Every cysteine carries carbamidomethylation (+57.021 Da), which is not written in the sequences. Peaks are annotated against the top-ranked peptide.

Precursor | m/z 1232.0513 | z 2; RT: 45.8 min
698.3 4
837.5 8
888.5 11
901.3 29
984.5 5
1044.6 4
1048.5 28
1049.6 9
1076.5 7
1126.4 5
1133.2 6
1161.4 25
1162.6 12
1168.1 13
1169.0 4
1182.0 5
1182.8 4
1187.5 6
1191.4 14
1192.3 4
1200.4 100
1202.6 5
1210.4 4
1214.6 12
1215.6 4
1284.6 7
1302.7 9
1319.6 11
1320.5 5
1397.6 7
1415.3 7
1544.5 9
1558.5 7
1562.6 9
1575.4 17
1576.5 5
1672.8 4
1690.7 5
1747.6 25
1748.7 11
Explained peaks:
698.3,b7-H2O
888.5,b9
901.3,y7
1048.5,y8
1049.6,y8 M+1
1076.5,y19++
1126.4,b11-H2O
1133.2,y20++
1161.4,y9
1162.6,y9 M+1
1214.6,b12-NH3 or y10-H2O
1284.6,b13-H2O
1302.7,b13
1319.6,y11
1320.5,y11 M+1
1397.6,b14-H2O
1544.5,b15-H2O
1558.5,y13-NH3
1562.6,b15
1575.4,y13
1576.5,y13 M+1
1690.7,y14
1747.6,y15
1748.7,y15 M+1
Proposed sequence: TPIM(+15.99)GSIGDQQSALFGNM(+15.99)CFEK
Estimated probability: 90%
Modifications: oxidation on M4 and oxidation on M18
Formula: C104H163N27O36S3
Monoisotopic mass: 2462.0916 Da
Cleavages seen: 9 of 21
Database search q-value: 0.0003
From protein: Glycerol kinase, glycosomal (GK, Q9NJP9)
Residues: 246-267
Neutral mass: 2462.088 Da

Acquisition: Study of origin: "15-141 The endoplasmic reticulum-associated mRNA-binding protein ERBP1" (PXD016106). The specimen is from Trypanosoma brucei. The study characterises the Trypanosoma brucei ER-associated mRNA-binding protein ERBP1. Proteins co-purifying with TAP-tagged ERBP1 from bloodstream-form cells were identified by LC-MS in three independent experiments, with TAP-GFP cell lines as control. The sample: material: bloodstream-form cells, affinity-purified protein complexes; extract: tandem affinity purification eluate. Proteolysis was carried out with trypsin. The instrument in this experiment was LTQ Orbitrap; ions were fragmented by CID. Low-resolution MS/MS; allow 0.5 m/z on fragment masses.